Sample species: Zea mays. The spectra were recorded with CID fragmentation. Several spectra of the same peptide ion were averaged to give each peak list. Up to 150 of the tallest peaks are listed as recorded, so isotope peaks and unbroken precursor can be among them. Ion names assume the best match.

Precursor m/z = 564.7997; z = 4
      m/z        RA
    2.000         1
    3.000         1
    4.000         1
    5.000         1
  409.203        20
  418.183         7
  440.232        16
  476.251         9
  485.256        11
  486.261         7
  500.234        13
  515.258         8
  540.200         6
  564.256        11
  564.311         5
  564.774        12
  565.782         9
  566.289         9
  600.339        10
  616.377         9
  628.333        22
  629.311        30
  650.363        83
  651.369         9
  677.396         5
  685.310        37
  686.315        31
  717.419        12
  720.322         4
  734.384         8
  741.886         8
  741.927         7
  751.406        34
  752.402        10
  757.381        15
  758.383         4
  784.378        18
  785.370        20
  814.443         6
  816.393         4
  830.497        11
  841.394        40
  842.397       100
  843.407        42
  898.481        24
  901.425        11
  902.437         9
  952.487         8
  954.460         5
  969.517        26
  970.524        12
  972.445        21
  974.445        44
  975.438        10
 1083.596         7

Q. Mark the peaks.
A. 440.232 [y3]; 476.251 [y8-H2O++]; 485.256 [y8++]; 515.258 [b4]; 600.339 [a5]; 628.333 [b5]; 650.363 [y5]; 651.369 [y5 isotope]; 734.384 [y6-NH3]; 741.886 [y14-NH3++]; 751.406 [y6]; 752.402 [y6 isotope]; 757.381 [b6]; 758.383 [b6 isotope]; 898.481 [y7]; 901.425 [b8]; 902.437 [b8 isotope]; 952.487 [y8-NH3]; 954.460 [b9-H2O]; 969.517 [y8]; 970.524 [y8 isotope]; 972.445 [b9]

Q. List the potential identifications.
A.
1. KWAELESGATTIAFTPLHQR - 99%

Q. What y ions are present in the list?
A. y3, y5, y6, y7 and y8.

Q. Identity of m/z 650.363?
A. Ion: y5. m/z: 650.363. Corresponds to the last 5 residues (PLHQR), charge 1+.

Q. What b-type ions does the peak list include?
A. b4, b5, b6, b8 and b9.